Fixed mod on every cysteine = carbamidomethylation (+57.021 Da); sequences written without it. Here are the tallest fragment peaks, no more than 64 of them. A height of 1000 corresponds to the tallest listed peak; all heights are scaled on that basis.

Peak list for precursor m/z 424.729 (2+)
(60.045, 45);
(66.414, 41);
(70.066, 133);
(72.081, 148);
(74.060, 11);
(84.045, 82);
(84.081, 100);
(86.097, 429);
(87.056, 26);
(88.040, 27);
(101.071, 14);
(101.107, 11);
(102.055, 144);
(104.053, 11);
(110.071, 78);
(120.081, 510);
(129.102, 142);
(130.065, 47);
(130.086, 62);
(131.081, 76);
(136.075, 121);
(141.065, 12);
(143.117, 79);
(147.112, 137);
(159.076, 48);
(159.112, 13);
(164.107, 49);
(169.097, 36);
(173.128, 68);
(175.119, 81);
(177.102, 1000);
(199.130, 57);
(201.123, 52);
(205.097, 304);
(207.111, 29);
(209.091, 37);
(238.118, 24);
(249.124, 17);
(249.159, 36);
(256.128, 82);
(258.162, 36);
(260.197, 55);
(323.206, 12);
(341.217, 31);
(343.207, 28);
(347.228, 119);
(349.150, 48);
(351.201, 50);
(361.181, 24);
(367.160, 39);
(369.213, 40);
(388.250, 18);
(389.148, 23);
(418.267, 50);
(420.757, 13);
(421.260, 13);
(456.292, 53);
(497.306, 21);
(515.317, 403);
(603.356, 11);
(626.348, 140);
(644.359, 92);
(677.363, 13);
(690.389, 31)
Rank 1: GFEPASLK (confidence 99%)
Monoisotopic mass: 847.4440 Da | Protein match: Myosin-9 (Myh9, Q8VDD5) | Residues: 40-47 | Order not fixed by the main ion series: G1-F2
Explained peaks:
  60.05 immonium S
  70.07 immonium P
  84.05 immonium E-H2O
  84.08 immonium K-NH3
  86.10 immonium L/I
  101.11 immonium K
  102.06 immonium E
  120.08 immonium F
  129.10 y1-H2O
  130.09 y1-NH3
  131.08 int AS-CO
  141.07 int AS-H2O
  147.11 y1
  159.08 int AS
  169.10 int PA
  177.10 a2
  201.12 y4-NH3++
  205.10 b2
  238.12 int PAS-H2O
  249.16 y5-H2O++
  256.13 int PAS
  258.16 y5++
  260.20 y2
  347.23 y3
  369.21 int PASL
  418.27 y4
  497.31 y5-H2O
  515.32 y5
  626.35 y6-H2O
  644.36 y6

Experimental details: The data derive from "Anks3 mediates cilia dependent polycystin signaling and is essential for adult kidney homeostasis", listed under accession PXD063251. The biological source of the sample is Mus musculus. Experimental condition: strain: Pkd1 flox/flox; Pax8rtTA; TetOCre; material: primary kidney cell culture; extract: anti-Anks3 immunoprecipitate, 75 kDa gel band. Protease used: trypsin. The instrument was Q Exactive Plus.